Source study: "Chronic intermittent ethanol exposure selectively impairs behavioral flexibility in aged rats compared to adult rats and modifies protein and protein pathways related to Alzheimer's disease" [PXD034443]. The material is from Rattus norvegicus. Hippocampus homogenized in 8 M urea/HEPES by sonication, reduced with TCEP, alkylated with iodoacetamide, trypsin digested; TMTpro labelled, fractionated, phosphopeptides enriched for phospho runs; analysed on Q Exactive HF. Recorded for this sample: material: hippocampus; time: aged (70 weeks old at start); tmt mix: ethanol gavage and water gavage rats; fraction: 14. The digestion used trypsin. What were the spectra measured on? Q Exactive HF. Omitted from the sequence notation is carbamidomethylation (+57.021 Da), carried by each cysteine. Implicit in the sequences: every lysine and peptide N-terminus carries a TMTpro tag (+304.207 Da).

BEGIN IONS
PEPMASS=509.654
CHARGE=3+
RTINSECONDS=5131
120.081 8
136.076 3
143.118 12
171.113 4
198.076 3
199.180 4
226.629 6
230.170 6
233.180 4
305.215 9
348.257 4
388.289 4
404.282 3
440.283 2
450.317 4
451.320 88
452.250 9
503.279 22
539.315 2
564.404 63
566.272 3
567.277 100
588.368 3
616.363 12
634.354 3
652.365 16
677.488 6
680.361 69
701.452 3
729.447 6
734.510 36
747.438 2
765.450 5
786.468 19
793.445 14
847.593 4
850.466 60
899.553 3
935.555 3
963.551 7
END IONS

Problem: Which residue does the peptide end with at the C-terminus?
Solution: That is lysine (K).

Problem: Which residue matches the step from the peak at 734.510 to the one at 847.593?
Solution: Spacing 113.083 -> leucine or isoleucine (L/I), residue mass 113.084.

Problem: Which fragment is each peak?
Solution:
143.118	int IG-CO
171.113	int IG
305.215	cleaved tag
451.320	y1+
452.250	b1+
503.279	b2-CH4SO+
564.404	y2+
567.277	b2+
616.363	b3-CH4SO+
652.365	a3+
677.488	y3+
680.361	b3+
729.447	b4-CH4SO+
734.510	y4+
765.450	a4+
786.468	b5-CH4SO+
793.445	b4+
847.593	y5+
850.466	b5+
899.553	b6-CH4SO+
935.555	a6+
963.551	b6+

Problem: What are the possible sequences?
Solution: M[Oxidation]DLIGLLK
Confidence: confident
Alternative assignments: -